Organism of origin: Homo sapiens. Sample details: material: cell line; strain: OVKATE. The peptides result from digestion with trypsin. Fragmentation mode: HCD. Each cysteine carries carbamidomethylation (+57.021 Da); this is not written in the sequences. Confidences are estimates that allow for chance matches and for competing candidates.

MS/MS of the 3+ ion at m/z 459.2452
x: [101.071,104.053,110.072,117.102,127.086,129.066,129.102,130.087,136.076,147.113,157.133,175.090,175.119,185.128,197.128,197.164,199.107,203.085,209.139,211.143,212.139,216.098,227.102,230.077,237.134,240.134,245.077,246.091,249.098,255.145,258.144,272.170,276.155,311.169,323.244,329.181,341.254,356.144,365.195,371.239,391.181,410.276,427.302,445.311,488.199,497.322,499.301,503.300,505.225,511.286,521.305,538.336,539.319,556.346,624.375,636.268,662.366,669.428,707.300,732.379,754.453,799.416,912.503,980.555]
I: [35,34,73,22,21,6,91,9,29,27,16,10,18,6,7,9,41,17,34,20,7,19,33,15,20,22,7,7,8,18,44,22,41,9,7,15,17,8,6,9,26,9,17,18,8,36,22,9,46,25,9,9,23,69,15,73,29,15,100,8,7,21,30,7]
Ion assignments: 707.300: y6 | 129.102: y1-H2O | 636.268: y5 | 556.346: b5 | 505.225: y4 | 258.144: y2-H2O | 276.155: y2 | 101.071: imm Q | 104.053: imm M | 147.113: y1 | 391.181: y3 | 539.319: b5-NH3 | 211.143: b2-NH3 | 341.254: b3 | 669.428: b6 | 329.181: int. ISQ | 130.087: y1-NH3 | 410.276: b4-H2O | 538.336: b5-H2O | 311.169: int. ISQ-H2O | 488.199: y4-NH3 | 323.244: b3-H2O
Potential peptides:
  KVISQIAMNDEK, secure, 99%
Elemental formula: C58H102N16O20S | Mass error: -2.9 ppm | Matched intensity: 49% | Taxon: Homo sapiens | Measured neutral mass: 1374.714 Da